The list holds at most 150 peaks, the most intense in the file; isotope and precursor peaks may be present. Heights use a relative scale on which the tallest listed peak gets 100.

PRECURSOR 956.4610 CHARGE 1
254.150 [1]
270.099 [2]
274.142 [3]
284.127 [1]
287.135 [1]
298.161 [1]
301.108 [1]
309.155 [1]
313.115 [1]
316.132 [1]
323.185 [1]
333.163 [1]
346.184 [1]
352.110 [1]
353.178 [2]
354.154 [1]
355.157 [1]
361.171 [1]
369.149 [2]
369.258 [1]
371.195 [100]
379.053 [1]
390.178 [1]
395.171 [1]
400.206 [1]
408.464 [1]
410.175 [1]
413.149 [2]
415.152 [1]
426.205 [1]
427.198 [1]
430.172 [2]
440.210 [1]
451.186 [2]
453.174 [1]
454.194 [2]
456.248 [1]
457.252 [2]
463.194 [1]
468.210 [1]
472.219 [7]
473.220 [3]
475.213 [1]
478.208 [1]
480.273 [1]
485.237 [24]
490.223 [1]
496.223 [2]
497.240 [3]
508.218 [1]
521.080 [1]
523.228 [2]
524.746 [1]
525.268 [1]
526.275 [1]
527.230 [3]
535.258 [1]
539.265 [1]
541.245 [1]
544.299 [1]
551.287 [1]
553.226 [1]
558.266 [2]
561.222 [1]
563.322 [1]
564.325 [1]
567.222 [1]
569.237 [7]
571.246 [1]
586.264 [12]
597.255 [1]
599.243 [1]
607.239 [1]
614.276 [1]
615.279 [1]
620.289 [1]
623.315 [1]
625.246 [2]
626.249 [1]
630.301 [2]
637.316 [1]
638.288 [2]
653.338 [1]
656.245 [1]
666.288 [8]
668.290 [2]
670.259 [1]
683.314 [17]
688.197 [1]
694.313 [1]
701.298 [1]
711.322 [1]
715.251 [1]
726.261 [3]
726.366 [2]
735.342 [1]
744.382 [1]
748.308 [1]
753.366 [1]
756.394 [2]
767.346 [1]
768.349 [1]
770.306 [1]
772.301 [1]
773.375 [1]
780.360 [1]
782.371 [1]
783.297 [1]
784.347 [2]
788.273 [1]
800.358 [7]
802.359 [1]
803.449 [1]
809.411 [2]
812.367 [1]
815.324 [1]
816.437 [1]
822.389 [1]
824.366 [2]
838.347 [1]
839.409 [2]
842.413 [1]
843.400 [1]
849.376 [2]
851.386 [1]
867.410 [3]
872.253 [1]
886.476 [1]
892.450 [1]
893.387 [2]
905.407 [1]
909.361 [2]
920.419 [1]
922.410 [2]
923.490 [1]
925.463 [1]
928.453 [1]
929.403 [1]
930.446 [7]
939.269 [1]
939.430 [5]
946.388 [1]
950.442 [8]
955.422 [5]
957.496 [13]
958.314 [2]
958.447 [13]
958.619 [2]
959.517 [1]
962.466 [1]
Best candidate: GVWENPPSA
Match confidence: near certain
Elemental formula: C43H61N11O14; Matched intensity: 54%; Backbone bonds with an ion: 7 of 8; From protein: Vasculin-like protein 1 (GPBP1L1, Q9HC44); Residues whose order the peaks leave open: G1-V2
Identified fragments: 274.142 (y3); 309.155 (internal-NPP); 316.132 (internal-WE); 353.178 (y4-18); 371.195 (y4); 430.172 (internal-WEN); 468.210 (y5-17); 472.219 (b4); 473.220 (b4 M+1); 485.237 (y5); 527.230 (internal-WENP); 558.266 (a5); 569.237 (b5-17); 586.264 (b5); 597.255 (y6-17); 614.276 (y6); 666.288 (b6-17); 683.314 (b6); 780.360 (b7); 800.358 (y7); 839.409 (a8); 849.376 (b8-18); 867.410 (b8); 939.430 (precursor-17)

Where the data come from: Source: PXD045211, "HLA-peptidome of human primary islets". Sample source (organism): Homo sapiens. Data were acquired on peptides that had not been treated with a protease. Spectra from timsTOF SCP.